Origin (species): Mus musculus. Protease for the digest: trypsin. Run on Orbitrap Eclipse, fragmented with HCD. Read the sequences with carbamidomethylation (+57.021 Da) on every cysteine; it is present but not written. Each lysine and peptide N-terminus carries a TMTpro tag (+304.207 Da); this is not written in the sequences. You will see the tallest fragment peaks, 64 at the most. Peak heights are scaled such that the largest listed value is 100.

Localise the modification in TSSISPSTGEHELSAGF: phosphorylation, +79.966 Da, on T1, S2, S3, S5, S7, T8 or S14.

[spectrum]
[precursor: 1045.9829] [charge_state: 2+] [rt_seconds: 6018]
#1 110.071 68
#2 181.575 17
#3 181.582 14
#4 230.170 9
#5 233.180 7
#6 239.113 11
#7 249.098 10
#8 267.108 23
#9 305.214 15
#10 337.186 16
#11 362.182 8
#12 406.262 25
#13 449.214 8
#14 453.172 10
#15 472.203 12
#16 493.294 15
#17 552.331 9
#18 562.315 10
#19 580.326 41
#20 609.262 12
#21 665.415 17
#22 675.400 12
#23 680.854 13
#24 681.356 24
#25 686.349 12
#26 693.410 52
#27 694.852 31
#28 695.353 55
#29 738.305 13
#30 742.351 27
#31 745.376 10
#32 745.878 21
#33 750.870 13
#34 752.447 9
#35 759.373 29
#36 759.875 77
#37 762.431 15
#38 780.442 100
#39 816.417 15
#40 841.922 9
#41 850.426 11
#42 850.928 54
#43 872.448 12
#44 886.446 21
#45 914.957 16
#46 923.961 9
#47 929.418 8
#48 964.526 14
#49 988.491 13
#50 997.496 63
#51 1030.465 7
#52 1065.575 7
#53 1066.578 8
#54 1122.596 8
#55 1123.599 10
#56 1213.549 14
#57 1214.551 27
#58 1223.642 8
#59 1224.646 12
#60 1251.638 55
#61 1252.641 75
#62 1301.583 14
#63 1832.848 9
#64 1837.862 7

Judged by b11++ at 694.852, b12++ at 759.373 and b10 at 1251.638, the fit is to S14 and not to T8. Localization to S14 is in line with b11++ at 694.852, b12++ at 759.373 and b10 at 1251.638; localization to S7 is not. The assignment to S14 agrees with b11++ at 694.852, b5 at 780.442 and b10 at 1251.638, while the assignment to S5 does not. The site turns out to be S14: TSSISPSTGEHELS[Phospho]AGF.

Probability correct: 0.99
Peak assignments:
b5: 780.442
b10 isotope: 1252.641
Imm-H: 110.071
b10: 1251.638
b4: 693.410
b3: 580.326
b11++: 694.852
b12++: 759.373
y7-H3PO4: 742.351
b1: 406.262
a4: 665.415
b5-H2O: 762.431
tag ion: 305.214
b2: 493.294
b7: 964.526
y12-H3PO4: 1213.549
internal PSTGEH: 609.262
b4-H2O: 675.400
internal PSTGE: 472.203
a10 isotope: 1224.646
b14-H3PO4++: 850.426
b3-H2O: 562.315
b9 isotope: 1123.599
internal GEHE: 453.172
a3: 552.331
a5: 752.447
a10: 1223.642
b8 isotope: 1066.578
b9: 1122.596
b8: 1065.575